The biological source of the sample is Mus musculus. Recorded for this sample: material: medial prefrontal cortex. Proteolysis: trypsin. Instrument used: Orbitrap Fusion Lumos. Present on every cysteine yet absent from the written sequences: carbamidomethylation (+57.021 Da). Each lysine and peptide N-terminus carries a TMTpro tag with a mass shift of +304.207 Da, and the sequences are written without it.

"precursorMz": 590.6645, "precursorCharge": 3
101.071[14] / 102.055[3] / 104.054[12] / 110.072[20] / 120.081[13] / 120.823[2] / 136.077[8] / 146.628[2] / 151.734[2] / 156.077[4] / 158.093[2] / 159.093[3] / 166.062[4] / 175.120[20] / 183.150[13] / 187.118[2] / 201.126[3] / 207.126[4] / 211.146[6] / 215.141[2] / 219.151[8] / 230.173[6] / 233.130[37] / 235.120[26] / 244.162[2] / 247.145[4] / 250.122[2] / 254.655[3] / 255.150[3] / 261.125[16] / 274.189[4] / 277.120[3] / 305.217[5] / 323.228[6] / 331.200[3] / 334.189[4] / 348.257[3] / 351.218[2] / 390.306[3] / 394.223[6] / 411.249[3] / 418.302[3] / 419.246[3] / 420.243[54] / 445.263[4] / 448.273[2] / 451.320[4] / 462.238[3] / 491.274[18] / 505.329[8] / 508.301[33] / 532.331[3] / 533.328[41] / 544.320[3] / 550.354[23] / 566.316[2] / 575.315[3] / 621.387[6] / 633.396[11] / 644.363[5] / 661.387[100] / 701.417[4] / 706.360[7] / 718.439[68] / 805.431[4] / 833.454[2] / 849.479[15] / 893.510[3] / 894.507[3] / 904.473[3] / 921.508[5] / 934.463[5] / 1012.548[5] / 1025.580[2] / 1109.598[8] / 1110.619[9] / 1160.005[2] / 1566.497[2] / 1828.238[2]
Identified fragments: [(175.120, "y1"), (274.189, "y2"), (411.249, "y3"), (508.301, "y4"), (254.655, "y4^2"), (621.387, "y5"), (718.439, "y6"), (849.479, "y7"), (1012.548, "y8"), (1109.598, "y9"), (420.243, "b1"), (533.328, "b2"), (661.387, "b3"), (921.508, "b5"), (158.093, "y1-NH3"), (394.223, "y3-NH3"), (491.274, "y4-NH3"), (701.417, "y6-NH3"), (644.363, "b3-NH3"), (904.473, "b5-NH3"), (505.329, "a2"), (633.396, "a3"), (893.510, "a5"), (183.150, "internal-PL-CO"), (207.126, "internal-PH-CO"), (211.146, "internal-PL"), (233.130, "internal-PY-CO"), (235.120, "internal-PH"), (261.125, "internal-PY"), (334.189, "internal-PHV"), (101.071, "immonium Q"), (104.054, "immonium M"), (110.072, "immonium H"), (136.077, "immonium Y"), (305.217, "cleaved tag")]
Peptide call: DLQPYMPLPHVR
Certainty: almost certain
Could also be: none found
Modified residues: only the fixed ones; Precursor error: +5.5 ppm; Matched intensity: 77%; Bonds covered: 11 of 11; Source protein: Inner nuclear membrane protein Man1 (Lemd3, Q9WU40); Order not shown by the fragments: none